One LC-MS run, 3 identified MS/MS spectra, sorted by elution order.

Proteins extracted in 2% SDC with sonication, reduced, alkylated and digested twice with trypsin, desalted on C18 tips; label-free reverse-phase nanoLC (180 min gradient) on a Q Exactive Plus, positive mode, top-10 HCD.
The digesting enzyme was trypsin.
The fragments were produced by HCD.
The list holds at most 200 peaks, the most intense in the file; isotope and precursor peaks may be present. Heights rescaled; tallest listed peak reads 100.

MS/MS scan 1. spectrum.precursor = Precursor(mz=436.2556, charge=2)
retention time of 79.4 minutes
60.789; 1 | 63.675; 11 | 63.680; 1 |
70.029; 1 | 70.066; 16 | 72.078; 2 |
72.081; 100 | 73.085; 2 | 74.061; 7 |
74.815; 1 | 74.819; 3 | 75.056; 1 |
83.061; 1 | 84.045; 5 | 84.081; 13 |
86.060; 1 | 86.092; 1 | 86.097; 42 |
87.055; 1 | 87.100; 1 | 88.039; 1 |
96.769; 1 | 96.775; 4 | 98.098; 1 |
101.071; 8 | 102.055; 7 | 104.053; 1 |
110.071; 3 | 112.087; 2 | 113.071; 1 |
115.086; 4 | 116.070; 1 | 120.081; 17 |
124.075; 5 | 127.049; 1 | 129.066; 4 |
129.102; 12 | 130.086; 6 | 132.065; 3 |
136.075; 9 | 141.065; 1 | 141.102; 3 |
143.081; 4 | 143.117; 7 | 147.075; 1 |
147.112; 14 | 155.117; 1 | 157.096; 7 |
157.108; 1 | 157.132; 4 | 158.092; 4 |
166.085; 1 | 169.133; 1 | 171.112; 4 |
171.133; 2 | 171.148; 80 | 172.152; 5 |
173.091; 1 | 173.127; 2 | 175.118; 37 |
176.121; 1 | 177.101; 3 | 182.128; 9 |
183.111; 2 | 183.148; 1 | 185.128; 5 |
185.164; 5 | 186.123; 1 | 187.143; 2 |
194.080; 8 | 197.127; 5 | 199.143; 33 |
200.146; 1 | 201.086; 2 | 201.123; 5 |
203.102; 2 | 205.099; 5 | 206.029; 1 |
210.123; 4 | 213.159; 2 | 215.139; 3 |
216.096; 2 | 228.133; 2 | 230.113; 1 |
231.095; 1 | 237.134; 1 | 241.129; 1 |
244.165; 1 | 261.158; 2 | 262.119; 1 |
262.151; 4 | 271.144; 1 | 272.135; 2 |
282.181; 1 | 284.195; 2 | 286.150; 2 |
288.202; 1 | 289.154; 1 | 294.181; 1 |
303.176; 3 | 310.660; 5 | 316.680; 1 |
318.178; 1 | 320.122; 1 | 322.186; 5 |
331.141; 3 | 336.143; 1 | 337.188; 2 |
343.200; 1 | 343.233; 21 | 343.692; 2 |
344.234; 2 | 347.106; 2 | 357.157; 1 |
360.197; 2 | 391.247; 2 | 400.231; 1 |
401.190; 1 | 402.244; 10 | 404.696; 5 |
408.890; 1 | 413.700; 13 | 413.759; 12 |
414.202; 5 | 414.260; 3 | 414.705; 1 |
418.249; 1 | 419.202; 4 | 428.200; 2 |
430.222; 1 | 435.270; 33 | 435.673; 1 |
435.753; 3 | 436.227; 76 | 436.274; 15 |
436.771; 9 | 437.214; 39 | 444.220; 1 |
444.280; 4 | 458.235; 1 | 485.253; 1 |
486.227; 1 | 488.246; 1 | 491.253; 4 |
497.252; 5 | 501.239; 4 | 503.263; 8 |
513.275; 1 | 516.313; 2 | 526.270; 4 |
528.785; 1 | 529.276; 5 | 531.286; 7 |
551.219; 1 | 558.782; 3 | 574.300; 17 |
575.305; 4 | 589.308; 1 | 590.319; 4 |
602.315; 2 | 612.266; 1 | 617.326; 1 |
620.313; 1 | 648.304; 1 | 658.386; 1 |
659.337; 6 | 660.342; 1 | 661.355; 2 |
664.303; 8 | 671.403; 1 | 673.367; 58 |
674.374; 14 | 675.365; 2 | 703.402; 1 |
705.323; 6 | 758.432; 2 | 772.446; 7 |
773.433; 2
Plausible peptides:
1. VVVAC(cam)PVK: confident
Fragment assignments: immonium P (70.066); immonium V (72.081); immonium V 13C (73.085); immonium K-NH3 (84.081); y1-H2O (129.102); y1-NH3 (130.086); internal VA-CO (143.117); y1 (147.112); internal PV-CO (169.133); internal VA (171.112); a2 (171.148); a2 13C (172.152); internal PV (197.127); b2 (199.143); b2 13C (200.146); internal VAC(cam) (331.141); y6++ (337.188); y3 (343.233); y3 13C (344.234); internal C(cam)PV (357.157); y4-H2O (485.253); y4 (503.263); b5 (529.276); y5 (574.300); y5 13C (575.305); y6 (673.367); y6 13C (674.374)

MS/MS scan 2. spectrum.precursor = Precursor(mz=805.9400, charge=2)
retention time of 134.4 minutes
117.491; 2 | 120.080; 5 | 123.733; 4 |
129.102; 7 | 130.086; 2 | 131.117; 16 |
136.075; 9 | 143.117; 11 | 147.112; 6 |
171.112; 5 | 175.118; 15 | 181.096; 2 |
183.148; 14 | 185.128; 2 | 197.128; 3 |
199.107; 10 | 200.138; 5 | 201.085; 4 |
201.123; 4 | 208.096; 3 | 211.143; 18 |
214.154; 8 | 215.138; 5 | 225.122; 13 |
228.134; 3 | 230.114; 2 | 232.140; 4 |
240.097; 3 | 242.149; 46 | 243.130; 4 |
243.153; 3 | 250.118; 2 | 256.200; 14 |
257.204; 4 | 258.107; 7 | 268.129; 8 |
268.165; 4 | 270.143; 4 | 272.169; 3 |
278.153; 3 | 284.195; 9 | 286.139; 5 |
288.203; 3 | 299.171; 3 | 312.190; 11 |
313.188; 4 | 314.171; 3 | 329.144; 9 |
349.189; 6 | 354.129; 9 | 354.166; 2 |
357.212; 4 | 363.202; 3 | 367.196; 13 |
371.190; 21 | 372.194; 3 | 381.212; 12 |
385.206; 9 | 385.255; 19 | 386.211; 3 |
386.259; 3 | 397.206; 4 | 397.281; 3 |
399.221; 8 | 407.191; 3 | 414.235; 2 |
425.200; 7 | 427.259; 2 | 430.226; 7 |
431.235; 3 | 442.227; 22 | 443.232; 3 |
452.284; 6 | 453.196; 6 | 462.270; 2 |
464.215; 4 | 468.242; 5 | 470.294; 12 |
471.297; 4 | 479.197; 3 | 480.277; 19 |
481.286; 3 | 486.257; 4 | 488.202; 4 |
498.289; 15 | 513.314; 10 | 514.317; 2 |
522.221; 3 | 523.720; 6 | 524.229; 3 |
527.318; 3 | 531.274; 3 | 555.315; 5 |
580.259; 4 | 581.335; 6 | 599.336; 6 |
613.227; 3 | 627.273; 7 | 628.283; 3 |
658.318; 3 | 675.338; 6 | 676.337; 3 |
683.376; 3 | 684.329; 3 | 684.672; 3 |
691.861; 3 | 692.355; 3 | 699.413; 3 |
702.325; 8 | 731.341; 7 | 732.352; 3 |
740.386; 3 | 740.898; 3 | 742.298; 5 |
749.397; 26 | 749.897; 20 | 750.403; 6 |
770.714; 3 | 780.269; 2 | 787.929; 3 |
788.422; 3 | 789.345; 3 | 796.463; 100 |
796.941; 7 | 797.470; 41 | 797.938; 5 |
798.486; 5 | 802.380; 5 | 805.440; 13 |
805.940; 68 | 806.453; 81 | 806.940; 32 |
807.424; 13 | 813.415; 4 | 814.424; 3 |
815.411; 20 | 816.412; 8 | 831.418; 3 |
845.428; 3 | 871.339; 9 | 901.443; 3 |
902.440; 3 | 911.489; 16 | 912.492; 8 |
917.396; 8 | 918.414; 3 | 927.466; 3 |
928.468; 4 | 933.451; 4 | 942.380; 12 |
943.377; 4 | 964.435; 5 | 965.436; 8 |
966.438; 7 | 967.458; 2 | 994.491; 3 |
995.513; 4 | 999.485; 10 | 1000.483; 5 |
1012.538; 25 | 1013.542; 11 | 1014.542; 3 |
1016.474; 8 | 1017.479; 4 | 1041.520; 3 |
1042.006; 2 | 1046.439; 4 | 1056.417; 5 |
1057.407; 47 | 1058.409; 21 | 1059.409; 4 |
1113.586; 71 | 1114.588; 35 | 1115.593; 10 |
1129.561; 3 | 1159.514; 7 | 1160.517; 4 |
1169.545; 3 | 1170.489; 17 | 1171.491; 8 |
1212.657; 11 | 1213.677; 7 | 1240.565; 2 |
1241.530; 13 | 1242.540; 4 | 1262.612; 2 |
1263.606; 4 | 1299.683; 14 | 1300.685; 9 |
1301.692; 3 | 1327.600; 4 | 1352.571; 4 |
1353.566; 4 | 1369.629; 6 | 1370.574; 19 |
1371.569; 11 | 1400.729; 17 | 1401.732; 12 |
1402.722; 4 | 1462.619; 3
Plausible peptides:
1. LPTSVTTDPSVQPLR: confident
Fragment assignments: internal PT-CO (171.112); y1 (175.118); internal PT-H2O (181.096); a2 (183.148); internal PT (199.107); internal VQ-CO (200.138); internal VT (201.123); b2 (211.143); internal VQ (228.134); internal PTS-H2O (268.129); a3 (284.195); internal PTS (286.139); y2 (288.203); b3 (312.190); b4-H2O (381.212); internal PTSV (385.206); y3 (385.255); internal PTSV 13C (386.211); y3 13C (386.259); b4 (399.221); a5 (470.294); a5 13C (471.297); b5-H2O (480.277); internal PTSVT (486.257); b5 (498.289); y4 (513.314); y4 13C (514.317); b6 (599.336); y13-H2O++ (691.861); y6 (699.413); y14-H2O++ (740.386); y14++ (749.397); y14++ 13C (749.897); y14++ 13C2 (750.403); y7 (796.463); y7 13C (797.470); prec++ (805.940); b8 (815.411); b8 13C (816.412); y8 (911.489); y8 13C (912.492); y9-NH3 (995.513); b10 (999.485); b10 13C (1000.483); y9 (1012.538); y9 13C (1013.542); y9 13C2 (1014.542); y10 (1113.586); y10 13C (1114.588); y10 13C2 (1115.593); y11 (1212.657); y12 (1299.683); y12 13C (1300.685); y12 13C2 (1301.692); y13 (1400.729); y13 13C (1401.732)
Probably mixed in: LQEAINAEDYDAMK (2+, m/z 805.87): y1 (147.112); b2 (242.149); y2 (278.153); y3 (349.189); b3 (371.190); b4 (442.227); y4 (464.215); y5 (627.273); y8 (942.380)

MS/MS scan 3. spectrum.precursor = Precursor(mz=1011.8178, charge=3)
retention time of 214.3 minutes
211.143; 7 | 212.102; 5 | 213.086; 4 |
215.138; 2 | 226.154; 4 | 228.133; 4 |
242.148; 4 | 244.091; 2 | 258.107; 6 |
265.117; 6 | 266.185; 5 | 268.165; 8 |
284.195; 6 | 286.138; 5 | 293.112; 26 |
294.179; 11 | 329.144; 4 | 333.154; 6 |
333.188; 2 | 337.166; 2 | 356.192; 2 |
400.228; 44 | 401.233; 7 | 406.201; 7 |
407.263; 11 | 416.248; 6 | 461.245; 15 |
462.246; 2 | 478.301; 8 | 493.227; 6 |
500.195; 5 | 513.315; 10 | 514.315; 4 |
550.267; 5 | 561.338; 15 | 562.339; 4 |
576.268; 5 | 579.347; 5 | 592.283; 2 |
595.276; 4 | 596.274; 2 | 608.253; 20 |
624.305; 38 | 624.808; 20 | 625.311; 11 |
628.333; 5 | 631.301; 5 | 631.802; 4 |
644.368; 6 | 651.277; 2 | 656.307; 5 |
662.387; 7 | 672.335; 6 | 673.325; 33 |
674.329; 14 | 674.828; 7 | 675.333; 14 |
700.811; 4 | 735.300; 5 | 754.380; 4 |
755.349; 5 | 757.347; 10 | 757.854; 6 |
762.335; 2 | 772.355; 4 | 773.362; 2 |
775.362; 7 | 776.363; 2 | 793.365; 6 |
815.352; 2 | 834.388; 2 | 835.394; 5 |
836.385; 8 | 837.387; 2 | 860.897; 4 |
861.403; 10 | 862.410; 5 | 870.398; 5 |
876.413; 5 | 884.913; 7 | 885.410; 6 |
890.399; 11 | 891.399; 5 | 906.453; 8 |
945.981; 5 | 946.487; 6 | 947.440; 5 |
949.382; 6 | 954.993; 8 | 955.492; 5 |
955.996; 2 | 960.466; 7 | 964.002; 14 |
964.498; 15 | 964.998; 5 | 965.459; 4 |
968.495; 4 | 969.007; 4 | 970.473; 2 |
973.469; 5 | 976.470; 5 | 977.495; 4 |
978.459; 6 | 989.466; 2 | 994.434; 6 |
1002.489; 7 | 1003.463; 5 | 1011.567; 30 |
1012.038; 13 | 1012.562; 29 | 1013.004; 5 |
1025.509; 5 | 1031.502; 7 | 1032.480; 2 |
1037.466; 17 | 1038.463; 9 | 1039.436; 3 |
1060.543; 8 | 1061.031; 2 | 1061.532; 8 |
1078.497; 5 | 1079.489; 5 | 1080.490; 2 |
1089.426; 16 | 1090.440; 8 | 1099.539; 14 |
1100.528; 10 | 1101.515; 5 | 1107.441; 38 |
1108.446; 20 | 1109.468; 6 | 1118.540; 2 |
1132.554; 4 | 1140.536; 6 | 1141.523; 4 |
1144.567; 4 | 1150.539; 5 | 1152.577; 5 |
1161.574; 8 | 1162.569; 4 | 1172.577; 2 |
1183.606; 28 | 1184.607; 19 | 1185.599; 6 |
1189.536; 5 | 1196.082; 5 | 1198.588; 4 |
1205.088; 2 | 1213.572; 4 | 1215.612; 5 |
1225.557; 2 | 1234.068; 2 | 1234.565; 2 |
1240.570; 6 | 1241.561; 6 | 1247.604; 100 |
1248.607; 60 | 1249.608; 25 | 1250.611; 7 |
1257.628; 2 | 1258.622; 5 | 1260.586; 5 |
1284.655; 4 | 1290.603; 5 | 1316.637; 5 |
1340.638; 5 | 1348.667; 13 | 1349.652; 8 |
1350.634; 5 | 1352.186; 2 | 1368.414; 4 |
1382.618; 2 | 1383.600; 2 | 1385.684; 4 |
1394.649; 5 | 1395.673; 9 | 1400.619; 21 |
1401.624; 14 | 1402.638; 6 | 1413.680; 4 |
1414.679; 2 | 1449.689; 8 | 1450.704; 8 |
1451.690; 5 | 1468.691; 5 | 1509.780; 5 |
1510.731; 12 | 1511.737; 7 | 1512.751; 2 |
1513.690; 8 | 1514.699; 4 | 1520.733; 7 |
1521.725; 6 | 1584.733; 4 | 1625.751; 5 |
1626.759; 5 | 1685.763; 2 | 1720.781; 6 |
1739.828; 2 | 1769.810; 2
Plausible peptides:
1. YELSDPDEGTPPVLATTPIFDM(ox)DLPQR: confident
Fragment assignments: internal PI (211.143); internal DP (213.086); a2 (265.117); internal VLA (284.195); b2 (293.112); internal PPV (294.179); y3 (400.228); y3 13C (401.233); b3 (406.201); internal PPVL (407.263); internal PPVLA (478.301); b4 (493.227); internal PDEGT (500.195); y4 (513.315); y4 13C (514.315); internal PPVLAT (579.347); b5 (608.253); y10++ (624.305); y10++ 13C (624.808); y10++ 13C2 (625.311); y5 (628.333); internal PIFDM(ox)D (735.300); y6 (775.362); y6 13C (776.363); y7 (890.399); y7 13C (891.399); y16-H2O++ (906.453); b8 (949.382); y17-H2O++ (954.993); y17-H2O++ 13C (955.492); y17-H2O++ 13C2 (955.996); y17++ (964.002); y17++ 13C (964.498); y17++ 13C2 (964.998); y8-CH4SO (973.469); y8 (1037.466); y8 13C (1038.463); b10-H2O (1089.426); b10 (1107.441); b10 13C (1108.446); y9-H2O (1132.554); y9 (1150.539); y10-CH4SO (1183.606); y10-CH4SO 13C (1184.607); y22-NH3++ (1205.088); y22++ (1213.572); y10 (1247.604); y10 13C (1248.607); y10 13C2 (1249.608); y10 13C3 (1250.611); y11-CH4SO (1284.655); y11 (1348.667); b13-H2O (1382.618); b13 (1400.619); b13 13C (1401.624); b13 13C2 (1402.638); y12 (1449.689); y12 13C (1450.704); b14 (1513.690); b14 13C (1514.699); y13 (1520.733); y13 13C (1521.725); b15 (1584.733); b16 (1685.763)